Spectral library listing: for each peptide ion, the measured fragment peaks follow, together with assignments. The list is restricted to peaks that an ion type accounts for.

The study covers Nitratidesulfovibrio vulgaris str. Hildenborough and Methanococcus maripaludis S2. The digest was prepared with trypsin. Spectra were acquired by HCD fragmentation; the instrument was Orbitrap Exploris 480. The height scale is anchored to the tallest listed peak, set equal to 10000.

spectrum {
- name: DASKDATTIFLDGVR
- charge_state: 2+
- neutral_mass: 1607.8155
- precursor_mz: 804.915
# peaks
{175.119, 2470} y1+
{331.209, 2955} y3+
{517.226, 2074} b5+
{668.368, 10000} y12++
{706.393, 2581} y6+
{711.887, 1872} y13++
{795.913, 1807} precursor-H2O++
{819.474, 1835} y7+
{920.521, 3092} y8+
{1021.572, 3751} y9+
{1092.610, 3491} y10+
{1207.635, 6411} y11+
}
Confidence in the match: confident

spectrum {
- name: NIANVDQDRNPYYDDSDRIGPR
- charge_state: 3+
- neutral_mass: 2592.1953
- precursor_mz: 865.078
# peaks
{175.119, 1670} y1+
{200.140, 8244} a2+
{228.135, 3748} b2+
{299.172, 1432} b3+
{299.694, 7133} y5++
{329.194, 683} y3+
{400.724, 9818} y7++
{413.216, 904} b4+
{442.281, 871} y4+
{458.237, 8183} y8++
{512.286, 894} b5+
{598.389, 709} y5+
{727.341, 1510} y12++
{784.364, 871} y13++
{789.368, 1352} y20+++
{853.399, 1631} y14-H2O++
{859.081, 2863} precursor-H2O+++
{859.406, 10000} precursor-NH3+++
{862.419, 2569} y14++
{870.401, 611} b8+
{915.477, 728} y8+
{975.445, 1168} y16-NH3++
{983.957, 1100} y16++
{1032.963, 2174} y17-NH3++
{1041.471, 632} y17++
{1076.488, 848} b18++
{1082.498, 1324} y18-NH3++
{1139.520, 2636} y19-NH3++
{1148.041, 667} y19++
{1174.547, 1152} y20-H2O++
{1175.037, 5202} y20-NH3++
{1183.548, 1676} y20++
{1210.045, 581} b21++
{1210.557, 981} b21++ isotope
{1678.759, 1234} b14+
{1793.766, 938} b15+
}
Confidence in the match: confident